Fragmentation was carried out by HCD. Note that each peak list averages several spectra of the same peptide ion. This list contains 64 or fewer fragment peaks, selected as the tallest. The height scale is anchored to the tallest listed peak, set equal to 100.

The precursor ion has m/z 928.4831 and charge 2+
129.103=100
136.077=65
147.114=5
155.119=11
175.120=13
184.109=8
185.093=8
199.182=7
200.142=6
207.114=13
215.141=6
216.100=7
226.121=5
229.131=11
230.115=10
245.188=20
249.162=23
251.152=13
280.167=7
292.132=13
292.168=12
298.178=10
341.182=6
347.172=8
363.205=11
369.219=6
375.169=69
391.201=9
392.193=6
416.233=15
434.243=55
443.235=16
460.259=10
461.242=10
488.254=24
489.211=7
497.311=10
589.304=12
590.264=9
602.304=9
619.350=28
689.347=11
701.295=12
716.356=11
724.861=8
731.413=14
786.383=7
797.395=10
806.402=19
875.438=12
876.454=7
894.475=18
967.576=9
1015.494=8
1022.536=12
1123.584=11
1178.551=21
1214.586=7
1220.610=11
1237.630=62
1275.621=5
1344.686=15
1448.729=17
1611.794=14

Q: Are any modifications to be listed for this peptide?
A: Modifications to report: none.

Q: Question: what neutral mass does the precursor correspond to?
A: 1854.952 Da, calculated as (m/z − 1.00728) × 2.

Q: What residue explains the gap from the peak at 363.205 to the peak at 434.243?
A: Gap of 71.038 observed, consistent with residue mass 71.037 for alanine (A).

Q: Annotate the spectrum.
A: 245.188 (y2) | 619.350 (y5) | 363.205 (b3) | 434.243 (b4) | 731.413 (b7) | 894.475 (b8) | 1022.536 (b9) | 1123.584 (b10) | 1237.630 (b11) | 1448.729 (b13) | 724.861 (b13 2+) | 1611.794 (b14) | 806.402 (b14 2+) | 416.233 (b4-H2O) | 1220.610 (b11-NH3) | 797.395 (b14-H2O 2+) | 207.114 (a2) | 185.093 (int(PS)) | 200.142 (int(KA)) | 216.100 (int(TN)) | 230.115 (int(QT)) | 280.167 (int(PSL-H2O)) | 292.132 (int(YQ)) | 292.168 (int(YK)) | 298.178 (int(PSL)) | 369.219 (int(APSL)) | 375.169 (int(PNY)) | 391.201 (int(NYI)) | 460.259 (int(YKAP)) | 461.242 (int(PSLY)) | 488.254 (int(PNYI)) | 489.211 (int(NPNY)) | 589.304 (int(PSLYQ)) | 136.077 (imm. Y)

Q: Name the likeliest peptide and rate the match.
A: AYKAPSLYQTNPNYIL 0.99

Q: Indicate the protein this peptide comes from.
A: Ferrienterobactin receptor (fepA, P05825), residues 487 to 502.

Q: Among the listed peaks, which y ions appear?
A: y2 and y5.

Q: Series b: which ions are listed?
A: b3, b4, b7, b8, b9, b10, b11, b13 and b14.